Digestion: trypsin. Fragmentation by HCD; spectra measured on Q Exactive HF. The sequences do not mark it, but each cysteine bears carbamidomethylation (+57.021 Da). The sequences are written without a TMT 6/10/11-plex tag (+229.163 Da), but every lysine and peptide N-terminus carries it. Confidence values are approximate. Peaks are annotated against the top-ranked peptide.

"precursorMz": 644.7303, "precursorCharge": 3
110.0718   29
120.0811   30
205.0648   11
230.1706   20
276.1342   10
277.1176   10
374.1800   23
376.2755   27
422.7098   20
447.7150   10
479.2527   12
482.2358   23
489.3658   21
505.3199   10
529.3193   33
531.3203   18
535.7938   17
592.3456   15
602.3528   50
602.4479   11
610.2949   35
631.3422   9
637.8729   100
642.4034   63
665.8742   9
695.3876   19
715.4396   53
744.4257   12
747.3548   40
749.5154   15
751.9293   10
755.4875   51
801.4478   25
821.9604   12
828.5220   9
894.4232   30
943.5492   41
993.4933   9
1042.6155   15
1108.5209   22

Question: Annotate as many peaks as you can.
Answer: y1 +K (376.28), y2 +L (489.37), y3 +I (602.45), y4 +F (749.52), b5²⁺ (422.71), b6²⁺ +L (479.25), b7²⁺ +L (535.79), b8²⁺ +L (592.35), b9²⁺ +F (665.87), Imm-F (120.08), cleaved tag (230.17)

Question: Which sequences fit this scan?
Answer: RDNNDLLLFILK
How sure: 0.99
Lower-ranked matches: none found

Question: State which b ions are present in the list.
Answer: b5, b6, b7, b8 and b9.

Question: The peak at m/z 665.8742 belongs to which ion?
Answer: That's b9²⁺ at m/z 665.8742, in other words the first 9 residues (RDNNDLLLF), charge 2+.

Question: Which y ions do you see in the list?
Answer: y1, y2, y3 and y4.

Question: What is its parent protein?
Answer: DNA replication licensing factor MCM2 (Mcm2, D3ZP96), residues 827 to 838.